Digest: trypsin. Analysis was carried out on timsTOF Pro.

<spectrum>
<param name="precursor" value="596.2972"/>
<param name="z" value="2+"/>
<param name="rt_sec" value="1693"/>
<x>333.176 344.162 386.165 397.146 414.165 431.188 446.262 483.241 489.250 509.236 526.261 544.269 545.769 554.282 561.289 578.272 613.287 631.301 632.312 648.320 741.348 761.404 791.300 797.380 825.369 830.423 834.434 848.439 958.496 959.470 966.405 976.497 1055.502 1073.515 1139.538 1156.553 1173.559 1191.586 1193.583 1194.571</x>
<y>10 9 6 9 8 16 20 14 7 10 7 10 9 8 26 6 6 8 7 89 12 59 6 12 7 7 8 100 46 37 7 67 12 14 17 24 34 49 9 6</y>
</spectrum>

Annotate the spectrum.
848.439	y8
648.320	y6
976.497	y9
761.404	y7
1191.586	prec
958.496	y9-H2O
959.470	y9-NH3
561.289	y5
446.262	y4
431.188	b4
1073.515	y10-NH3
544.269	b5
333.176	y3
545.769	y10^2
344.162	b3
414.165	b4-NH3
631.301	b6
526.261	b5-H2O
830.423	y8-H2O
613.287	b6-H2O

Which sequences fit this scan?
TNQSLSDLDAK (almost certain, 99%)

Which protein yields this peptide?
Porin (BKM63_10750, A0A1J7CKJ1), residues 400 to 410; it is shared, with other genes numbering 1.